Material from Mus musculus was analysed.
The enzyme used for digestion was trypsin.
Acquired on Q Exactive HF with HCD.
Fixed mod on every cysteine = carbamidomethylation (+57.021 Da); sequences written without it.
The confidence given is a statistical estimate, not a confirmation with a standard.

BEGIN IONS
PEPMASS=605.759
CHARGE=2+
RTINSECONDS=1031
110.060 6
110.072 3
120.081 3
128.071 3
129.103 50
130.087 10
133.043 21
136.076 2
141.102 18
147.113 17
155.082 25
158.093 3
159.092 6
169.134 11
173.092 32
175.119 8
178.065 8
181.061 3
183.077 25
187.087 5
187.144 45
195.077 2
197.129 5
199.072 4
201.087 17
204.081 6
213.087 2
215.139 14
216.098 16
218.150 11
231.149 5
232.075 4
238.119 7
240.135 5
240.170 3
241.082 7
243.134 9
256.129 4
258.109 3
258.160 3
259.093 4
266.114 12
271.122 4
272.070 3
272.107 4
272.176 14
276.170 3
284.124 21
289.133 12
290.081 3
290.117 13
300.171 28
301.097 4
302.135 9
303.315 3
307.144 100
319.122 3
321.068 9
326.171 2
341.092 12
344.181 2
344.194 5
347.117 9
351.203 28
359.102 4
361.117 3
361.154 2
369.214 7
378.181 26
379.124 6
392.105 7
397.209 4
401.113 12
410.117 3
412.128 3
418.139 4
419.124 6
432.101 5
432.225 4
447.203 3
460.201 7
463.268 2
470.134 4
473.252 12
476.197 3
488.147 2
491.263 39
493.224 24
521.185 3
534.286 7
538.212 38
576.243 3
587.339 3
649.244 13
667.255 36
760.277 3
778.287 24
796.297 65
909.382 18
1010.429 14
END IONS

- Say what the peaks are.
  796.297 = y(6)+, 129.103 = y(1)-H2O+, 538.212 = y(4)+, 667.255 = y(5)+, 173.092 = a(2)+, 378.181 = y(3)+, 183.077 = b(2)-H2O+, 778.287 = y(6)-H2O+, 284.124 = b(3)-H2O+, 133.043 = imm. C(cam), 909.382 = y(7)+, 147.113 = y(1)+, 201.087 = b(2)+, 1010.429 = y(8)+, 649.244 = y(5)-H2O+, 401.113 = internal EEC-H2O, 218.150 = y(2)+, 130.087 = y(1)-NH3+, 302.135 = b(3)+, 392.105 = internal CCA, 419.124 = internal EEC, 397.209 = b(4)-H2O+, 521.185 = y(4)-NH3+, 326.171 = internal TLE-H2O, 344.181 = internal TLE, 361.154 = y(3)-NH3+

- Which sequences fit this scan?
  EATLEECCAK - 99%